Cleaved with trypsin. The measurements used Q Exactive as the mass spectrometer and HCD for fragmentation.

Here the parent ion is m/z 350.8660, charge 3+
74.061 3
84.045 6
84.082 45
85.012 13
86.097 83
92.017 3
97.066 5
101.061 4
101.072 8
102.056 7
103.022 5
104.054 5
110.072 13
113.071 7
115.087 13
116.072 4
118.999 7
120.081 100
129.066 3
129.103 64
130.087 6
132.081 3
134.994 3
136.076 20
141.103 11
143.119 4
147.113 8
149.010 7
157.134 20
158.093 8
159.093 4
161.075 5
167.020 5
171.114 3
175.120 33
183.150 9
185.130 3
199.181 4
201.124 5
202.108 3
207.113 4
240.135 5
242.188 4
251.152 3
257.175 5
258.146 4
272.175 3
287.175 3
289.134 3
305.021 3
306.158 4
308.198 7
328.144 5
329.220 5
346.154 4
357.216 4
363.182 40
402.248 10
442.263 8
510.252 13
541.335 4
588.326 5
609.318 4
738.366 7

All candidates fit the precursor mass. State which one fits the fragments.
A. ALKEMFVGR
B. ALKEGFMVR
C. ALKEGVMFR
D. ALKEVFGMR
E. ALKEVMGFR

D

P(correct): 0.99
Interpreted peaks: 120.081 -> imm(F); 86.097 -> imm(L/I); 84.082 -> imm(K-NH3); 363.182 -> y3; 175.120 -> y1; 157.134 -> a2; 510.252 -> y4; 442.263 -> b4; 158.093 -> y1-NH3; 738.366 -> y6; 102.056 -> imm(E); 84.045 -> imm(E-H2O); 240.135 -> KE-H2O internal; 104.054 -> imm(M); 357.216 -> KEV internal; 242.188 -> LK internal; 306.158 -> y2; 346.154 -> y3-NH3; 258.146 -> KE internal; 541.335 -> b5; 609.318 -> y5; 289.134 -> y2-NH3; 185.130 -> b2